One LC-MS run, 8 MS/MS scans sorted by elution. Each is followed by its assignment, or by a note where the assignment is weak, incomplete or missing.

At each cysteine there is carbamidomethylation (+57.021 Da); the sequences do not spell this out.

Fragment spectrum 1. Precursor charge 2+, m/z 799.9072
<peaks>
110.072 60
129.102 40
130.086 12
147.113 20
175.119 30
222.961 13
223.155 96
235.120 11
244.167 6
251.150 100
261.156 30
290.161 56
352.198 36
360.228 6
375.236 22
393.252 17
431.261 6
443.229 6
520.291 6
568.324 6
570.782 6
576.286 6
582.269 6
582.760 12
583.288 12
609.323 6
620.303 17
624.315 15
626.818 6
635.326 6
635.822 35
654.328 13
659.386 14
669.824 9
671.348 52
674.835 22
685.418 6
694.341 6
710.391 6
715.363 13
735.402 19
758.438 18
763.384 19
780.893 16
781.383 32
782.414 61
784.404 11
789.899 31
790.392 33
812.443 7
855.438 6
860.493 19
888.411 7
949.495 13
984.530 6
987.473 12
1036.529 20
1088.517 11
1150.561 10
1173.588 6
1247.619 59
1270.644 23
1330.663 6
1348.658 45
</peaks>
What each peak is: {"147.113": "y1 +K", "261.156": "y2 +N", "360.228": "y3 +V", "431.261": "y4 +A", "568.324": "y5 +H", "784.404": "y7 +SE", "855.438": "y8 +A", "1150.561": "y11 +GTH", "1247.619": "y12 +P", "624.315": "y12++", "1348.658": "y13 +T", "674.835": "y13++", "251.150": "b2 +HI", "352.198": "b3 +T", "620.303": "b12++", "669.824": "b13++ +V", "129.102": "y1-H2O", "130.086": "y1-NH3", "1330.663": "y13-H2O", "223.155": "a2", "110.072": "imm H"}
Call: HITPGTHASEHAVNK, probability 99%
Theoretical neutral mass: 1597.7961 Da; Precursor error: +2.3 ppm; Organism: Homo sapiens; Order not shown by the fragments: H1-I2, G5-H7, S9-E10

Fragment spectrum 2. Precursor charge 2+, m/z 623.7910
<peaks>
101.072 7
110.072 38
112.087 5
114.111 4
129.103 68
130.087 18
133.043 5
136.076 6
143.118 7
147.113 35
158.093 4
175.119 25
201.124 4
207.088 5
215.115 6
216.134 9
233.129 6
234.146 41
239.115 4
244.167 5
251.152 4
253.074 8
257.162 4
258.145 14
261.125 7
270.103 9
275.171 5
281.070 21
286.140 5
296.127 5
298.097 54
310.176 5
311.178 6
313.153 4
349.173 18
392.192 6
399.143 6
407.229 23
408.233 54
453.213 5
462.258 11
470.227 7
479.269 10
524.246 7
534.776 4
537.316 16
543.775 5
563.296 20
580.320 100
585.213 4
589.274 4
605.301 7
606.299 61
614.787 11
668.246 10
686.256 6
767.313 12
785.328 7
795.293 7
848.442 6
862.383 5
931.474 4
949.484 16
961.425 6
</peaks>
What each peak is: {"147.113": "y1 +K", "234.146": "y2 +S", "349.173": "y3 +D", "462.258": "y4 +I", "848.442": "y8", "949.484": "y9 +T", "543.775": "y10++ +H", "298.097": "b2 +CH", "399.143": "b3 +T", "585.213": "b5 +DA", "686.256": "b6 +T", "785.328": "b7 +V", "129.103": "y1-H2O", "130.087": "y1-NH3", "216.134": "y2-H2O", "931.474": "y9-H2O", "534.776": "y10-H2O++", "668.246": "b6-H2O", "767.313": "b7-H2O", "133.043": "a1", "270.103": "a2", "614.787": "parent-H2O++", "110.072": "imm H"}
Call: CHTDATVIDSK, probability 99%
Theoretical neutral mass: 1245.5660 Da; Precursor error: +1.2 ppm; Organism: Homo sapiens; Order not shown by the fragments: D4-A5

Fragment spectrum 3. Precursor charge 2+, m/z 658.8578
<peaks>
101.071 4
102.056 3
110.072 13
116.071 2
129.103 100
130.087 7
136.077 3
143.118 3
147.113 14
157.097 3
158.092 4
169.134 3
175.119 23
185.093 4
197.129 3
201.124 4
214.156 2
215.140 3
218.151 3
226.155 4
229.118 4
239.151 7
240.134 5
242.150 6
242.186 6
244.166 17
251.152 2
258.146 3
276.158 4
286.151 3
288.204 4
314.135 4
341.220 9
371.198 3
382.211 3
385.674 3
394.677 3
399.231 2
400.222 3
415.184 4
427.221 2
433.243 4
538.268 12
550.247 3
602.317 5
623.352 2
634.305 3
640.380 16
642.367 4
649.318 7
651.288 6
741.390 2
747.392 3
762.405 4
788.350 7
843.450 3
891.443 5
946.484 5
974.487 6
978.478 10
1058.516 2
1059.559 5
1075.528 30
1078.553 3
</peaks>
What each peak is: {"147.113": "y1 +K", "218.151": "y2 +A", "433.243": "y4 +NT", "649.318": "y6 +SE", "762.405": "y7 +L", "891.443": "y8 +E", "978.478": "y9 +S", "1075.528": "y10 +P", "538.268": "y10++", "602.317": "y11++ +K", "242.186": "b2 +IK", "129.103": "y1-H2O", "130.087": "y1-NH3", "201.124": "y2-NH3", "1058.516": "y10-NH3", "314.135": "PSE internal", "427.221": "PSEL internal", "102.056": "imm E"}
Call: IKPSELSENTAK, probability 99%
Theoretical neutral mass: 1315.6983 Da; Precursor error: +2.1 ppm; Organism: Homo sapiens; Order not shown by the fragments: S7-E8, N9-T10

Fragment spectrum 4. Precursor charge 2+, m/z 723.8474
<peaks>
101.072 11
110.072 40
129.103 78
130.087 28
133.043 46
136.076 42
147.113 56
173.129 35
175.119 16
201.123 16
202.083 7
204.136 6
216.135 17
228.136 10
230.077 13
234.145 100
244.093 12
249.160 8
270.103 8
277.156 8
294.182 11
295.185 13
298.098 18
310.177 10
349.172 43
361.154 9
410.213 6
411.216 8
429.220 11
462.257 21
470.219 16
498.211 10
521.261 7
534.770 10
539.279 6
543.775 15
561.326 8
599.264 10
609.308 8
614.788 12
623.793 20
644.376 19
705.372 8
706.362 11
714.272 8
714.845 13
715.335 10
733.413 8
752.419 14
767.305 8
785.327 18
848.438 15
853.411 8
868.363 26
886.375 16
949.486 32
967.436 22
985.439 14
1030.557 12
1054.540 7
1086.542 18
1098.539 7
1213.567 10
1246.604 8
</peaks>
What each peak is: {"147.113": "y1 +K", "234.145": "y2 +S", "349.172": "y3 +D", "462.257": "y4 +I", "561.326": "y5 +V", "733.413": "y7 +AT", "848.438": "y8 +D", "949.486": "y9 +T", "1086.542": "y10 +H", "543.775": "y10++", "623.793": "y11++ +C", "201.123": "b2 +SL", "361.154": "b3 +C", "498.211": "b4 +H", "599.264": "b5 +T", "785.327": "b7 +DA", "886.375": "b8 +T", "985.439": "b9 +V", "1098.539": "b10 +I", "1213.567": "b11 +D", "129.103": "y1-H2O", "130.087": "y1-NH3", "216.135": "y2-H2O", "534.770": "y10-H2O++", "614.788": "y11-H2O++", "868.363": "b8-H2O", "967.436": "b9-H2O", "173.129": "a2", "470.219": "a4", "714.845": "parent-H2O++", "715.335": "parent-NH3++", "270.103": "CH-CO internal", "298.098": "CH internal", "110.072": "imm H", "133.043": "imm C(cam)"}
Call: SLCHTDATVIDSK, probability 99%
Theoretical neutral mass: 1445.6820 Da; Precursor error: -1.2 ppm; Organism: Homo sapiens; Order not shown by the fragments: S1-L2

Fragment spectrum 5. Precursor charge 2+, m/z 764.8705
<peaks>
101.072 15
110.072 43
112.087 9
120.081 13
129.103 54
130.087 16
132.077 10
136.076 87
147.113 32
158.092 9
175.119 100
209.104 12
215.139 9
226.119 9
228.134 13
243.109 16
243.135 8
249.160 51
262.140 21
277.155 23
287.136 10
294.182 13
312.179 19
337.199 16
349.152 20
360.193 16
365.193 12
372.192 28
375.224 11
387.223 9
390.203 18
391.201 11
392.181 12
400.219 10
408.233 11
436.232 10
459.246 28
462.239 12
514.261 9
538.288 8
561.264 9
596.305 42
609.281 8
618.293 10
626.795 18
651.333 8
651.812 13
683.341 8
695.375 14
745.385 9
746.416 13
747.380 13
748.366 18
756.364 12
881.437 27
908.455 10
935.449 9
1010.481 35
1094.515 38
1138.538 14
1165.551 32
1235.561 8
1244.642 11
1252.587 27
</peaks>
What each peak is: {"175.119": "y1 +R", "312.179": "y2 +H", "459.246": "y3 +F", "596.305": "y4 +H", "695.375": "y5 +V", "881.437": "y7 +DA", "1010.481": "y8 +E", "1138.538": "y9 +Q", "1252.587": "y10 +N", "626.795": "y10++", "683.341": "y11++ +L", "277.155": "b2 +YL", "391.201": "b3 +N", "609.281": "b10++", "158.092": "y1-NH3", "561.264": "y9-NH3++", "1235.561": "y10-NH3", "249.160": "a2", "756.364": "parent-NH3++", "228.134": "LN internal", "243.109": "NQ internal", "101.072": "imm Q", "110.072": "imm H", "112.087": "imm R-NH3", "120.081": "imm F", "136.076": "imm Y"}
Call: YLNQEDAVHFHR, probability 99%
Theoretical neutral mass: 1527.7219 Da; Precursor error: +3.0 ppm; Organism: Homo sapiens; Order not shown by the fragments: D6-A7

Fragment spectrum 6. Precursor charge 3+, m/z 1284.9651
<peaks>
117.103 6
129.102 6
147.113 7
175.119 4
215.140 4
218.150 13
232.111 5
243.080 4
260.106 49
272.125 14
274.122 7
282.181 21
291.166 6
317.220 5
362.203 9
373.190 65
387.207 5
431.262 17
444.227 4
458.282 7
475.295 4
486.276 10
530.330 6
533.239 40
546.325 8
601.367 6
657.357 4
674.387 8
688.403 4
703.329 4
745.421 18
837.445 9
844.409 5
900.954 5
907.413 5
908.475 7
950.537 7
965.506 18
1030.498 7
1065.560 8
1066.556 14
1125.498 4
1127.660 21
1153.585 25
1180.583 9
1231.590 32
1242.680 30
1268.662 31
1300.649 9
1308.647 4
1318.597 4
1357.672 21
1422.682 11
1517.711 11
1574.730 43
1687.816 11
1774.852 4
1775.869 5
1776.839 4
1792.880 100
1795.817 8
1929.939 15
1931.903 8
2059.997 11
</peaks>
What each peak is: {"147.113": "y1 +K", "218.150": "y2 +A", "317.220": "y3 +V", "431.262": "y4 +N", "530.330": "y5 +V", "601.367": "y6 +A", "688.403": "y7 +S", "745.421": "y8 +G", "908.475": "y9 +Y", "965.506": "y10 +G", "1066.556": "y11 +T", "1153.585": "y12 +S", "1300.649": "y13 +F", "1357.672": "y14 +G", "1517.711": "y15 +C", "1574.730": "y16 +G", "1687.816": "y17 +I", "844.409": "y17++", "900.954": "y18++ +L", "2059.997": "y20 +VC", "1030.498": "y20++", "129.102": "y1-H2O", "1308.647": "b13-H2O", "373.190": "VCL internal", "387.207": "CLI internal", "444.227": "CLIG internal", "486.276": "VCLI internal"}
Call: VDENAVAK[Acetyl]IDAASPLEKVCLIGCGFSTGYGSAVNVAK, probability 80%; [Acetyl]-VDENAVAKIDAASPLEKVCLIGCGFSTGYGSAVNVAK, probability 5%
The fragments leave the site open.

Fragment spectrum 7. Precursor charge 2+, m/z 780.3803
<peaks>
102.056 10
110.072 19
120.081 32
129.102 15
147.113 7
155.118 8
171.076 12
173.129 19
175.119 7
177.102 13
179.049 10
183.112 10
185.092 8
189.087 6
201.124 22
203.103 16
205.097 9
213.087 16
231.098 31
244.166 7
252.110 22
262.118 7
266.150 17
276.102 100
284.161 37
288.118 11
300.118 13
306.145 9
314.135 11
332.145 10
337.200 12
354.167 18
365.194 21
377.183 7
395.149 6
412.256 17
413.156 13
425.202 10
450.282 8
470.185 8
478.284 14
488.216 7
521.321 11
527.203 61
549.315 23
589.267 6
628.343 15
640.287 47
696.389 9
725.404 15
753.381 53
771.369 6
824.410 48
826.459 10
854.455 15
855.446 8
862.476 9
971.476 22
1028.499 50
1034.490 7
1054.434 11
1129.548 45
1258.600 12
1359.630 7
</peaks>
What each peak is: {"179.049": "y1 +C", "276.102": "y2 +P", "413.156": "y3 +H", "470.185": "y4 +G", "527.203": "y5 +G", "640.287": "y6 +L", "824.410": "y8 +AL", "971.476": "y9 +F", "1028.499": "y10 +G", "1129.548": "y11 +T", "1258.600": "y12 +E", "1359.630": "y13 +T", "201.124": "b2 +LS", "395.149": "y3-H2O", "183.112": "b2-H2O", "284.161": "b3-H2O", "173.129": "a2", "771.369": "parent-H2O++", "171.076": "ST-H2O internal", "177.102": "GF-CO internal", "189.087": "ST internal", "203.103": "TE-CO internal", "205.097": "GF internal", "213.087": "TE-H2O internal", "231.098": "TE internal", "252.110": "GGH internal", "288.118": "ETG internal", "306.145": "TGF internal", "314.135": "TET-H2O internal", "332.145": "TET internal", "365.194": "LGGH internal", "377.183": "TGFA internal", "102.056": "imm E", "110.072": "imm H", "120.081": "imm F"}
Call: LSTETGFALLGGHPC, probability 99%
Theoretical neutral mass: 1558.7450 Da; Precursor error: +0.7 ppm; Organism: Homo sapiens; Order not shown by the fragments: L1-S2, A8-L9

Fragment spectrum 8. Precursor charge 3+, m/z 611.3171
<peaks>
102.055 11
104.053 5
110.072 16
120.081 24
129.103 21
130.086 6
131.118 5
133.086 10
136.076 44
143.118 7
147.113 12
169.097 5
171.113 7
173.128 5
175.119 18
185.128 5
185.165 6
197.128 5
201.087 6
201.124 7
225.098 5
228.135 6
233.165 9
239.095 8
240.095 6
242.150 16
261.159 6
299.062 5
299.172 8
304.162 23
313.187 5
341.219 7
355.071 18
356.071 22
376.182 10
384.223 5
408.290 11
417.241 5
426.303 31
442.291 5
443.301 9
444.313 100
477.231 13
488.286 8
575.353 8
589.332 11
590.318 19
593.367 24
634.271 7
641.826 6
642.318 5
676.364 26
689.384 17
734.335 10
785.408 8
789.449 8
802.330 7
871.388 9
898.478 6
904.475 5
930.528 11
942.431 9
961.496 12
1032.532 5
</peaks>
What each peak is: {"175.119": "y1 +R", "304.162": "y2 +E", "488.286": "y4 +AL", "589.332": "y5 +T", "676.364": "y6 +S", "789.449": "y7 +L", "904.475": "y8 +D", "961.496": "y9 +G", "1032.532": "y10 +A", "242.150": "b2 +LQ", "299.172": "b3 +G", "102.055": "imm E", "104.053": "imm M"}
Call: LQGVMAAEAGDLSTALER, probability 90%
Theoretical neutral mass: 1830.9146 Da; Precursor error: +8.1 ppm; Organism: Homo sapiens; Order not shown by the fragments: L1-Q2, V4-E8, A15-L16

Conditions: This one is from Homo sapiens. Recorded for this sample: material: liver tissue; method: LC-MS/MS, Q Exactive HF. For these spectra the fragmentation method was HCD.